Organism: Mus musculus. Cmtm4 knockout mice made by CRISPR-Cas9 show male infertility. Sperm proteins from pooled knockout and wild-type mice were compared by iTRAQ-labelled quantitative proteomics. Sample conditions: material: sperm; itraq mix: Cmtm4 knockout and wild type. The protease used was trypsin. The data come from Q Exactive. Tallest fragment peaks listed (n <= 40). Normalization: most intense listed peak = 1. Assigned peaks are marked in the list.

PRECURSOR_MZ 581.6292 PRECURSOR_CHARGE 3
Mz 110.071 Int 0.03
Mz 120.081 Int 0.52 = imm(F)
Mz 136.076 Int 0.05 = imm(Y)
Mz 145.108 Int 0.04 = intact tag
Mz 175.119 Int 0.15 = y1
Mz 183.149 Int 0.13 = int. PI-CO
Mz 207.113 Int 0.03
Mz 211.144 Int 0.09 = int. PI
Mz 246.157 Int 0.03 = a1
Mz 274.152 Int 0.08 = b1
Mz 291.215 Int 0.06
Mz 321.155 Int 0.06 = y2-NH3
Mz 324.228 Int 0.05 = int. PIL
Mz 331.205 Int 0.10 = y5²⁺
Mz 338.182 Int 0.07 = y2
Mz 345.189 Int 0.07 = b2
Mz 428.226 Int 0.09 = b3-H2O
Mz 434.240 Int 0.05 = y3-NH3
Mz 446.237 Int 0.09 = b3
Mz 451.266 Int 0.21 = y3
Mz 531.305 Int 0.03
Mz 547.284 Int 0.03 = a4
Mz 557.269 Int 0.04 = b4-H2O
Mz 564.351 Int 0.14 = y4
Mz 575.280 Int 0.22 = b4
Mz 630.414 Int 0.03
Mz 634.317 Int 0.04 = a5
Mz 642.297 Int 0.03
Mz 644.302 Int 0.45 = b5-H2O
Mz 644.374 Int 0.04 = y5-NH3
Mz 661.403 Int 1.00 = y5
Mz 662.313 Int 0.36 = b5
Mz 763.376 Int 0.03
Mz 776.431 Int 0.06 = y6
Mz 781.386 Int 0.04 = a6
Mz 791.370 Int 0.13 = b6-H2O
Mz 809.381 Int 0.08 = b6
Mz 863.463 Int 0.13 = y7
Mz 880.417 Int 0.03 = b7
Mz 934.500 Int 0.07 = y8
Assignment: (+144.10)-EATESFASDPILYR
Reliability: 0.99
Mods: an iTRAQ 4-plex tag on the N-terminus | Formula: C75[13C]3H119N18[15N]O26 | Theoretical neutral mass: 1741.8645 Da | Backbone bonds with an ion: 13 of 13 | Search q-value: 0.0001 | Protein: Pyruvate kinase PKM (Pkm, P52480) | Organism: Mus musculus